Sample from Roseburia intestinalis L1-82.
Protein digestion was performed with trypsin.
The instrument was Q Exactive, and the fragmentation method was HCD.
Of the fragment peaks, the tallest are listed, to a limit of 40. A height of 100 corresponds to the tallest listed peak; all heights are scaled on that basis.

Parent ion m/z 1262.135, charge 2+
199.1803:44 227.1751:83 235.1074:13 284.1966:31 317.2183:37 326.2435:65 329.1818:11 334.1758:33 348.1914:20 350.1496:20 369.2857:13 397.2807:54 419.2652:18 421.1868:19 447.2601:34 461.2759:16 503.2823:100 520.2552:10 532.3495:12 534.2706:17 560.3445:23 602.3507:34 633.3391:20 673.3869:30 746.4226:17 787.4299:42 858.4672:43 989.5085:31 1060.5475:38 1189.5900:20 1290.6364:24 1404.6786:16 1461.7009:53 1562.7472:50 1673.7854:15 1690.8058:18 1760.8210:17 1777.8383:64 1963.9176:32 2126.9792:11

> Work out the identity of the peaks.
317.2183 (y3), 503.2823 (y5), 602.3507 (y6), 673.3869 (y7), 787.4299 (y8), 858.4672 (y9), 989.5085 (y10), 1060.5475 (y11), 1189.5900 (y12), 1290.6364 (y13), 1404.6786 (y14), 1461.7009 (y15), 1562.7472 (y16), 1690.8058 (y17), 1777.8383 (y18), 1963.9176 (y19), 2126.9792 (y20), 227.1751 (b2), 326.2435 (b3), 397.2807 (b4), 560.3445 (b5), 746.4226 (b6), 1673.7854 (y17-NH3), 1760.8210 (y18-NH3), 199.1803 (a2), 369.2857 (a4), 532.3495 (a5), 235.1074 (int. AY), 284.1966 (int. IVA), 334.1758 (int. VAY), 350.1496 (int. YW), 421.1868 (int. AYW), 447.2601 (int. IVAY), 520.2552 (int. VAYW)

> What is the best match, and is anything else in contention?
* IIVAYWSQTGNTEAMANAVGEGIK: almost certain, 99%

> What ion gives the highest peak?
The peak at m/z 503.2823 is the ion y5, which here means the last 5 residues (GEGIK), charge 1+.

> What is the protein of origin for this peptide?
Flavodoxin (ROSINTL182_08617, C7GFB2), residues 15 to 38; the same sequence is also encoded elsewhere (other genes: 1).